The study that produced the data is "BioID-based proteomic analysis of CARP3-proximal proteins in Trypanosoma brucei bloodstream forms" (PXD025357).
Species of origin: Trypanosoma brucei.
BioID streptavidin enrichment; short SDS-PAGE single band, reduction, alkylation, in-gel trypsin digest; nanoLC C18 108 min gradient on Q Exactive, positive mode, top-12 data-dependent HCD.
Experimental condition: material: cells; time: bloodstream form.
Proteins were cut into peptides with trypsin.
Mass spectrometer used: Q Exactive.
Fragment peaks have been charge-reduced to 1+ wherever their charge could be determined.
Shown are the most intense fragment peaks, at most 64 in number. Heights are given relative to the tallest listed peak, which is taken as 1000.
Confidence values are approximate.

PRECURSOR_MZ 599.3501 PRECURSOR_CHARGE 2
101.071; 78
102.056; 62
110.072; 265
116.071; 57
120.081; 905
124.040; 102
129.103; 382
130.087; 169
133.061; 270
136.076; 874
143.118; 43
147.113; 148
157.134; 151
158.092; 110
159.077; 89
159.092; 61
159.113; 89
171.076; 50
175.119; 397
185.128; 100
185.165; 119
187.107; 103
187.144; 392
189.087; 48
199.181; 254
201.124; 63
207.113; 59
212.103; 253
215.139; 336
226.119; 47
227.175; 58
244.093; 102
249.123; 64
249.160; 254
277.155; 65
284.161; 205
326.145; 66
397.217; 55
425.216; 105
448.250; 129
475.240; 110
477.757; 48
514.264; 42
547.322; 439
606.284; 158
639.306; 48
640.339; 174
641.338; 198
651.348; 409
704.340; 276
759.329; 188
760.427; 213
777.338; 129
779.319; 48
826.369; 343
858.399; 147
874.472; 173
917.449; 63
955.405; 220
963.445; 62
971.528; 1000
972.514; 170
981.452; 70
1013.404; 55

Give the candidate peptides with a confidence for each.
ILPNNVVSVSR
Reliability: very high

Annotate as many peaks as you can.
158.092 y1-NH3 | 175.119 y1 | 199.181 a2 | 227.175 b2 | 326.145 PNN internal | 425.216 PNNV internal | 448.250 y4 | 477.757 y9-NH3^2 | 547.322 y5 | 760.427 y7 | 874.472 y8 | 971.528 y9

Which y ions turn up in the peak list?
y1, y4, y5, y7, y8 and y9.

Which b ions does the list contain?
b2.